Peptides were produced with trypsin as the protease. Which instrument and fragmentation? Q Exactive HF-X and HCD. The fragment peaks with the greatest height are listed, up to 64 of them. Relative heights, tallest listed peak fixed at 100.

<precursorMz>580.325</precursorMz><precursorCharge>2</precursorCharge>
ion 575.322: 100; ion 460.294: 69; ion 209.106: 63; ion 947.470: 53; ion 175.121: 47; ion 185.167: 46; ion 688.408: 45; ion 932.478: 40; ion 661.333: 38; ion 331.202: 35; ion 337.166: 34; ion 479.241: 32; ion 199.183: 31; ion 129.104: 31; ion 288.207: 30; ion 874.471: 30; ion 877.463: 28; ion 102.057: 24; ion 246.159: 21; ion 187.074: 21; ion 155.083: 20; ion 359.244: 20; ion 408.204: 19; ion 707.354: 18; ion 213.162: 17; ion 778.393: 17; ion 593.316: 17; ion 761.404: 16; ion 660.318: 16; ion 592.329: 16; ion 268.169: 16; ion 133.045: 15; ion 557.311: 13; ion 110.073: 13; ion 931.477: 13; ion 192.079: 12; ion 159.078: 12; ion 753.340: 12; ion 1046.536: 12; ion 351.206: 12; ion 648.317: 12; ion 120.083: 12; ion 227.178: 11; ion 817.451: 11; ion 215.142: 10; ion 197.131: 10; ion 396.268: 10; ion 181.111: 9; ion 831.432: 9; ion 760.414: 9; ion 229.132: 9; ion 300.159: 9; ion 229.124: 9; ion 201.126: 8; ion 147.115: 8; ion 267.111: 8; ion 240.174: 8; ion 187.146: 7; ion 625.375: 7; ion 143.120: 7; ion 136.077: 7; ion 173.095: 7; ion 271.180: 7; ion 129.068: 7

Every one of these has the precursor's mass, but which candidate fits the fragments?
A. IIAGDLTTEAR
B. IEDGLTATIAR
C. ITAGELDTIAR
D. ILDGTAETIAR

Choose C, ITAGELDTIAR. Matches (b and y ions) = 4 for A, 5 for B, 9 for C and 7 for D.

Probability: 0.99
Peak identities: 175.12: y(1); 246.16: y(2); 359.24: y(3); 460.29: y(4); 575.32: y(5); 688.41: y(6); 817.45: y(7); 874.47: y(8); 215.14: b(2); 229.13: y(2)-NH3; 557.31: y(5)-H2O; 197.13: b(2)-H2O; 268.17: b(3)-H2O; 187.15: a(2); 300.16: internal GEL; 102.06: immonium E